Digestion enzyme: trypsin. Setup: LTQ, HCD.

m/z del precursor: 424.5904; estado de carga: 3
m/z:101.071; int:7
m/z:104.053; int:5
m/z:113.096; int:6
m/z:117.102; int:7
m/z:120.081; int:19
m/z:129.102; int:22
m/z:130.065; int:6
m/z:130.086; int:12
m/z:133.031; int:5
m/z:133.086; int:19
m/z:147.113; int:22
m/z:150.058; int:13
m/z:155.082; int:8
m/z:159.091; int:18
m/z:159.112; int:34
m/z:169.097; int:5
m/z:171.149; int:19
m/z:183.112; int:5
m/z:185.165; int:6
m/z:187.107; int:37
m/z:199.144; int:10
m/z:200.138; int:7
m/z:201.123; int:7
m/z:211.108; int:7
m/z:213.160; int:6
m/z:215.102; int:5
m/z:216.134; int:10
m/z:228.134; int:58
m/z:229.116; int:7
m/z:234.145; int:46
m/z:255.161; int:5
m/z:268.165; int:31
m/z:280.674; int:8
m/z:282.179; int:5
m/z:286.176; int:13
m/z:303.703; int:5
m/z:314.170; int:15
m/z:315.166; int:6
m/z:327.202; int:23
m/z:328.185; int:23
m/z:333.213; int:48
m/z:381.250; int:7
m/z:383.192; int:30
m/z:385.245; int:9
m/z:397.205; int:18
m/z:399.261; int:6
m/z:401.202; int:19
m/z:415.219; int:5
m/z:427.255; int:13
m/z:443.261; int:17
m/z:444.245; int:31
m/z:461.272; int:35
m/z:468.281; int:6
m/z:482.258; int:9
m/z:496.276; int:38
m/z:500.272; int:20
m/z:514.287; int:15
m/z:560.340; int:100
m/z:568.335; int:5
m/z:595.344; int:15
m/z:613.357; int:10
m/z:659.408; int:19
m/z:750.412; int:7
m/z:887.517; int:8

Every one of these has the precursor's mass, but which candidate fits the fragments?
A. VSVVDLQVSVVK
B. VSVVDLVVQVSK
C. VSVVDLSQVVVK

(B)
Looking at matched b and y ions, we get 8 for A, 13 for B and 8 for C.

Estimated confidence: 0.99
What each peak is: 101.07 (immonium Q), 129.10 (y1-H2O), 130.09 (y1-NH3), 147.11 (y1), 159.11 (a2), 169.10 (b2-H2O), 171.15 (internal-VV-CO), 185.17 (internal-LV-CO), 187.11 (b2), 199.14 (internal-VV), 200.14 (internal-VQ-CO), 201.12 (internal-DL-CO), 213.16 (internal-LV), 215.10 (internal-VD), 216.13 (y2-H2O), 228.13 (internal-VQ), 229.12 (internal-DL), 234.15 (y2), 268.17 (b3-H2O), 280.67 (y5++), 286.18 (b3), 314.17 (internal-VVD), 315.17 (internal-QVS), 327.20 (internal-VVQ), 328.19 (internal-VDL), 333.21 (y3), 385.25 (b4), 401.20 (internal-SVVD), 427.26 (internal-VVDL), 443.26 (y4-H2O), 444.25 (y4-NH3), 461.27 (y4), 482.26 (b5-H2O), 500.27 (b5), 560.34 (y5), 595.34 (b6-H2O), 613.36 (b6), 659.41 (y6), 887.52 (y8)